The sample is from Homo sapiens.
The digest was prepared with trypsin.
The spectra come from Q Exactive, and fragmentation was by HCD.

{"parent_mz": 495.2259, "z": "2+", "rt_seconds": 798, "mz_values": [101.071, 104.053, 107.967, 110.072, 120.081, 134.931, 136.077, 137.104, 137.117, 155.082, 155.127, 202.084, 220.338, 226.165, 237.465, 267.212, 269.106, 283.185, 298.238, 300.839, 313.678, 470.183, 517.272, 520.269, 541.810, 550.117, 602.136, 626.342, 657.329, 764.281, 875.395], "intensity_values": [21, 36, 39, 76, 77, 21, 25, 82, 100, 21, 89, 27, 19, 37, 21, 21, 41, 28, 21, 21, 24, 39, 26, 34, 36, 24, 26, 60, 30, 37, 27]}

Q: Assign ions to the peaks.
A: 155.127 is y1+ +K[Label:13C(6)15N(2)], 226.165 is y2+ +A, 520.269 is y4+ +MY, 657.329 is y5+ +H, 875.395 is y7+ +SM, 202.084 is b3+ +GGS, 470.183 is b5+ +MH, 764.281 is b7+ +MY, 137.117 is y1-H2O+, 104.053 is imm. M, 110.072 is imm. H, 136.077 is imm. Y

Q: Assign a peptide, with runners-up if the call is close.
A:
1. GGSMHMYAK[Label:13C(6)15N(2)] (firm, 99%)

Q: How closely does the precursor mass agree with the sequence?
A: A theoretical m/z of 495.2248 puts the error at +2.3 ppm.